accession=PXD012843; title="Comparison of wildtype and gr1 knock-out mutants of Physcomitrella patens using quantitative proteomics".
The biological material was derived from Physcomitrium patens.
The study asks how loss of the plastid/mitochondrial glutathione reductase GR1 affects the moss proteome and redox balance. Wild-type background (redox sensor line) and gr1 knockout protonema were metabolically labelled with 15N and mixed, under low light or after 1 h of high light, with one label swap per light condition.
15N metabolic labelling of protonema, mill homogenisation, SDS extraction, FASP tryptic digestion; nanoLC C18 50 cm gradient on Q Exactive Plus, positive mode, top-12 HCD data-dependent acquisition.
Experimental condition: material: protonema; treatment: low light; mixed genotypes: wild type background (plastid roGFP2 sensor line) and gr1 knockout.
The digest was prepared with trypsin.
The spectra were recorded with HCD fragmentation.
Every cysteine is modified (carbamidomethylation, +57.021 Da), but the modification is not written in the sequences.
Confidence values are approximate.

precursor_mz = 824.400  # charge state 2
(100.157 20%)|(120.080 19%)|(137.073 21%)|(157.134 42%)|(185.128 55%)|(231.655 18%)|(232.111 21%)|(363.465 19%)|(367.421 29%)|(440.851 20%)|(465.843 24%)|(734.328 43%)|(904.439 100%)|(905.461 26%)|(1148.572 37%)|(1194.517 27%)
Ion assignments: y(6) = 734.328; y(8) +GL = 904.439; y(10) +ML = 1148.572; b(2) +AL = 185.128; a(2) = 157.134
Best candidate: ALEGEMLGLSDDELR [90%]
Mods: none; Explained intensity: 53%; Bond coverage: 4 of 14; Protein match: Protein translocase subunit SecA (LOC112273257, A0A2K1IU82); Protein positions: 180-194; Taxon: Physcomitrium patens